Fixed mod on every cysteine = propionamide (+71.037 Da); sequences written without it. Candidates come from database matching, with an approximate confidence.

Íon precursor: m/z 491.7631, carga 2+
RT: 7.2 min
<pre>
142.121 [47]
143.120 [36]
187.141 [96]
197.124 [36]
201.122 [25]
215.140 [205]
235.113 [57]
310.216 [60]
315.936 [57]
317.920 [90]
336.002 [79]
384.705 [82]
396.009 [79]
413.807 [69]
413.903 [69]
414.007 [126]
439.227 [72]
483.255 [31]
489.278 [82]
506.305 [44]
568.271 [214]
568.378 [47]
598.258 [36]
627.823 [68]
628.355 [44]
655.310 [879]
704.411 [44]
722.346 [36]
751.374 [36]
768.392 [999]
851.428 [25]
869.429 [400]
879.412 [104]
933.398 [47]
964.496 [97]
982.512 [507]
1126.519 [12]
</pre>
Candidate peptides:
* LTISETYR [0.99]
Calculated monoisotopic mass: 981.5131 Da
Explained intensity: 62%
Cleavages seen: 5 of 7
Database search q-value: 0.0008
Fragment matches: a2 at 187.141 | internal IS at 201.122 | b2 at 215.140 | b3-H2O at 310.216 | y6++ at 384.705 | y3 at 439.227 | prec-NH3++ at 483.255 | y4 at 568.271 | y5 at 655.310 | y6-NH3 at 751.374 | y6 at 768.392 | y7-H2O at 851.428 | y7 at 869.429

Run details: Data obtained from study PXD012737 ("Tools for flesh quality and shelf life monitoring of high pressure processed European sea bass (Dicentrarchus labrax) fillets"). The biological material was derived from Dicentrarchus labrax. Sample conditions: run type: pooled QC. Proteins were subjected to digestion with trypsin. The mass spectrometer was TripleTOF 5600.